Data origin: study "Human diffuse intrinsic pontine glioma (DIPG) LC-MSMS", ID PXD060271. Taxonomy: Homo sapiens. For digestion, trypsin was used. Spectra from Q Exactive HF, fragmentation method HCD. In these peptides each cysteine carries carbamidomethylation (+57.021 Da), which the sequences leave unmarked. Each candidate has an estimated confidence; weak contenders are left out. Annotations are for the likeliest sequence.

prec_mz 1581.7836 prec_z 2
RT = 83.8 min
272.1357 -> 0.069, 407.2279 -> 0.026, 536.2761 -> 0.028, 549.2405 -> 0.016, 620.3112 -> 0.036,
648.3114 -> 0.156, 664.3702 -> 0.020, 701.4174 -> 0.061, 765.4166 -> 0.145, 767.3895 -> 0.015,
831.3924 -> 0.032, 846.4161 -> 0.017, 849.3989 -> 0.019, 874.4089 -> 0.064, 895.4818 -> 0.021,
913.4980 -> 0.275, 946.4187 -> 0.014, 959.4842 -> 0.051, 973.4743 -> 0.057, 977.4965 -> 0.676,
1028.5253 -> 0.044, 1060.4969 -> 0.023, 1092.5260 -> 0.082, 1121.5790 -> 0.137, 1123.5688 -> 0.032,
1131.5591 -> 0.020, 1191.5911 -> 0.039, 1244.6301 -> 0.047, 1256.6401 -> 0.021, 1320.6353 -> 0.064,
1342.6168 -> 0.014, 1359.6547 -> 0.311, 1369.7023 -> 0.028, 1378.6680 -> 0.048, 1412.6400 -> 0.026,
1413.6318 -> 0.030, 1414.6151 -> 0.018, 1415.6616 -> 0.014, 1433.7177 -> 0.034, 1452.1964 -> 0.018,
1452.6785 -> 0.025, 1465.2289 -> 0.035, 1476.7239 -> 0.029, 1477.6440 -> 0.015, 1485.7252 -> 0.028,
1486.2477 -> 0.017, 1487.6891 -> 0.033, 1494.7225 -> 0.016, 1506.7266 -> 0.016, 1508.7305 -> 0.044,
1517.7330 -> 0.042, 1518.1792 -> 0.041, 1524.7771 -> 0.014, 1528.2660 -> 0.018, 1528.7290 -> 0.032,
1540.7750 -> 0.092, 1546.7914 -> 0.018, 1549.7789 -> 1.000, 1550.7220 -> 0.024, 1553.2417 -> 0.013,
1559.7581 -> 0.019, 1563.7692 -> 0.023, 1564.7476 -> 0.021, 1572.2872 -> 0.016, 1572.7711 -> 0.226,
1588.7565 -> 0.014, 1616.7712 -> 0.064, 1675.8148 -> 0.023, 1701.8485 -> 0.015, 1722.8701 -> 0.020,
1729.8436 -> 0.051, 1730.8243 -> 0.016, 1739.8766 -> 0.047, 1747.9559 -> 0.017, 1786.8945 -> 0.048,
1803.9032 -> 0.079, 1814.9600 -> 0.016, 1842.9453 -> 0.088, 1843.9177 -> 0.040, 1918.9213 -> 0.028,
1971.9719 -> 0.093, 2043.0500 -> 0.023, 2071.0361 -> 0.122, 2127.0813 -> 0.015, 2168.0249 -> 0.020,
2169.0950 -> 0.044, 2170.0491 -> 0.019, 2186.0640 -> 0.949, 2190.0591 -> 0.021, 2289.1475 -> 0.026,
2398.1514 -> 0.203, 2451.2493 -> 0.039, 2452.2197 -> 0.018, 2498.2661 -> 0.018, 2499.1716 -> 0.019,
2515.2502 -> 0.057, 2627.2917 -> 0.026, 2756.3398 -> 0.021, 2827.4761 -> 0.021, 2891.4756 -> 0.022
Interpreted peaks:
prec-CH4SO++	1549.7789
b19	2186.0640
y8	977.4965
b12	1359.6547
y8-CH4SO	913.4980
prec-H2O++	1572.7711
b21	2398.1514
b5	648.3114
y6	765.4166
b18	2071.0361
b17	1971.9719
b16	1842.9453
y9	1092.5260
y15	1803.9032
b2	272.1357
y11	1320.6353
b14	1616.7712
b7	874.4089
y6-CH4SO	701.4174
b8	973.4743
y22	2515.2502
b15	1729.8436
y8-H2O	959.4842
y15-NH3	1786.8945
b24++	1378.6680
b11	1244.6301
y9-CH4SO	1028.5253
b26++	1508.7305
y22-CH4SO	2451.2493
y10	1191.5911
a5	620.3112
y12	1433.7177
y4	536.2761
y16	1918.9213
y20	2289.1475
y3	407.2279
b23	2627.2917
a18	2043.0500
b9	1060.4969
y19	2190.0591
y11-CH4SO	1256.6401
b24	2756.3398
b10	1131.5591
y5	664.3702
b19-H2O	2168.0249
b22	2499.1716
b25++	1452.1964
y13	1546.7914
a7	846.4161
b4	549.2405
y26-H2O++	1494.7225
a15	1701.8485
b12-NH3	1342.6168
a14	1588.7565
ID: RDNYVPEVSALDQEIIEVDPDTKEM(ox)LK, 99%
Monoisotopic mass: 3161.5438 Da
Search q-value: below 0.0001
Protein match: Small ribosomal subunit protein eS17 (RPS17, P08708)
Taxon: Homo sapiens
Observed mass: 3161.553 Da